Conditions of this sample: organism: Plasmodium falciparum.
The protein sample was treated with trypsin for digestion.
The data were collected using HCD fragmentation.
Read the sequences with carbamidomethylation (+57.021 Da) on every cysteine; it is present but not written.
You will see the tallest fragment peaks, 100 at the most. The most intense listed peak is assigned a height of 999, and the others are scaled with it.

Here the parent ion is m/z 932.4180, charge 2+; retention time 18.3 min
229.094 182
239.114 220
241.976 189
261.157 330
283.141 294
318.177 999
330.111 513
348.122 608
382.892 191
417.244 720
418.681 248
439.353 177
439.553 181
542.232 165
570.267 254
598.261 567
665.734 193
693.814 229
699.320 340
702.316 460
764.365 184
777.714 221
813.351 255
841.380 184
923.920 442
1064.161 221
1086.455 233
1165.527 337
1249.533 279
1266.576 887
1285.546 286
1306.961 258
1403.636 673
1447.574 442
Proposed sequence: MSEIHTNNENNYVGNK
Probability correct: 99%
Chemical formula: C76H118N24O29S
Monoisotopic mass: 1862.8217 Da
Backbone bonds with an ion: 8 of 15
Neutral mass: 1862.821 Da
Residues the ladder does not order: M1-E3, N8-Y12, N15-K16
Peak labels: [(229.094, "NN internal"), (239.114, "HT internal"), (261.157, "y_2"), (318.177, "y_3"), (330.111, "b_3-18"), (348.122, "b_3"), (417.244, "y_4"), (570.267, "a_5"), (598.261, "b_5"), (693.814, "y_12-17^2"), (699.320, "b_6"), (702.316, "y_12^2"), (813.351, "b_7"), (923.920, "prec-17^2"), (1165.527, "y_10"), (1249.533, "y_11-17"), (1266.576, "y_11"), (1403.636, "y_12"), (1447.574, "b_12")]